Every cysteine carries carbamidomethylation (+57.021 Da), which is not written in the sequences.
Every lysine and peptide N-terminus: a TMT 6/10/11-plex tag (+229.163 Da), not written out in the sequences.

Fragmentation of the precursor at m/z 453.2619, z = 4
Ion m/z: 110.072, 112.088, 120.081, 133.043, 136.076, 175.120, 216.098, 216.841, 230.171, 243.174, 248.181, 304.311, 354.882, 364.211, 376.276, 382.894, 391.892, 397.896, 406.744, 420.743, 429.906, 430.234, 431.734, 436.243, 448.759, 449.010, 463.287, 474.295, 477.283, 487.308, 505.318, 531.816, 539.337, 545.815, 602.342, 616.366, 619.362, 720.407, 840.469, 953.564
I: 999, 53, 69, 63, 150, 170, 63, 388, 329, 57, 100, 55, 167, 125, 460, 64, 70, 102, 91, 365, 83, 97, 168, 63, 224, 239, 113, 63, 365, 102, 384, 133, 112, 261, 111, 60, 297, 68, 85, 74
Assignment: VRPEEIHTNEK
Confidence: very high
Could also be: none
Modified residues: only the fixed ones
Calculated mass: 1809.0150 Da
Precursor mass error: +1.9 ppm
Explained intensity: 66%
Bond coverage: 7 of 10
Protein's organism: Rattus norvegicus
Precursor neutral mass: 1809.018 Da
Cleavage: one end was not made by the enzyme
Ions assigned: 110.072 [H immonium]; 112.088 [R-NH3 immonium]; 216.098 [TN internal]; 230.171 [intact tag]; 243.174 [b2++]; 364.211 [b7+++]; 376.276 [y1]; 397.896 [b8+++]; 420.743 [b5++]; 448.759 [prec-H2O++++]; 449.010 [prec-NH3++++]; 477.283 [b6++]; 487.308 [y2-H2O]; 505.318 [y2]; 545.815 [b7++]; 602.342 [y3-NH3]; 619.362 [y3]; 720.407 [y4]; 953.564 [b6]

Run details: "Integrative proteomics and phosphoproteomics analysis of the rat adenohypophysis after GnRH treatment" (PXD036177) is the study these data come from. The sample derives from Rattus norvegicus. The study asks how gonadotropin-releasing hormone (GnRH) stimulation changes protein abundance and protein phosphorylation in the rat adenohypophysis, in relation to FSH synthesis and secretion. Male rats received a GnRH analog (gonadorelin) or served as negative controls, three pooled replicates per group. Samples were TMT-labelled, combined, fractionated by high-pH HPLC and analysed for the proteome and an IMAC-enriched phosphoproteome. Sample details: material: adenohypophysis; multiplexed conditions: negative control and GnRH (gonadorelin) treated. Protease: trypsin. Spectra from Q Exactive HF, fragmentation method HCD.